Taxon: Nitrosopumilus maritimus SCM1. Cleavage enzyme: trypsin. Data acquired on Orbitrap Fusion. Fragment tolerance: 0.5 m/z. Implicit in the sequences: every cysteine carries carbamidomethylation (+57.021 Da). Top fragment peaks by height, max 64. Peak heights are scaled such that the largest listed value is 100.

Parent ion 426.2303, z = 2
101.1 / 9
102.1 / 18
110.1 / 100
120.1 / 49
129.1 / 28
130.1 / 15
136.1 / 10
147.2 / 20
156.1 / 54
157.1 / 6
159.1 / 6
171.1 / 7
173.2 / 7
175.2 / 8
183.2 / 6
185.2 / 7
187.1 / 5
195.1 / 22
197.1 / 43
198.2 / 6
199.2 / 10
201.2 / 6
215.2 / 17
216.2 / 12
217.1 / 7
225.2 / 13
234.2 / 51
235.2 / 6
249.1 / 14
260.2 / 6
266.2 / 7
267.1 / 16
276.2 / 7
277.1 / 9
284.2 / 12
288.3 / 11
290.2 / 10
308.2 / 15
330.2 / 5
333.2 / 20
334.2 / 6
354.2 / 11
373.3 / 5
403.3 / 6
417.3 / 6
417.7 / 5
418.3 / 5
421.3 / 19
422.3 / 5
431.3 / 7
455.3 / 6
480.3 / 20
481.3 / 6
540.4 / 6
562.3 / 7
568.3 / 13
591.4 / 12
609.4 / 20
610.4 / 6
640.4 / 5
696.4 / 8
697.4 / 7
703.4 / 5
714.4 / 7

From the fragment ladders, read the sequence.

A neutral mass of 850.446 Da follows from the precursor at m/z 426.2303 with charge 2+.

y series | from C-terminus | start H2O + H+ (19.018):
y1 147.2: +128.2 = K/Q
y2 234.2: +87.0 = S
y3 333.2: +99.0 = V
y4 480.3: +147.1 = F
y5 609.4: +129.1 = E
Whole peptide (MH+) minus the last y ion: 242.1 = a gap consistent with E + L/I, or K/Q + N

From these steps alone: {242.1}EFVS(K/Q).

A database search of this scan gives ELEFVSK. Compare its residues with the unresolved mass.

The gap of 242.1 is EL, calculated 242.127.
The peptide's calculated mass is 850.444 Da.

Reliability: high
Marked peaks: 102.1 a1, 120.1 imm(F), 129.1 y1-H2O, 147.2 y1, 215.2 a2, 225.2 b2-H2O, 234.2 y2, 333.2 y3, 354.2 b3-H2O, 417.3 parent-H2O^2, 480.3 y4, 481.3 y4+i, 591.4 y5-H2O, 609.4 y5, 610.4 y5+i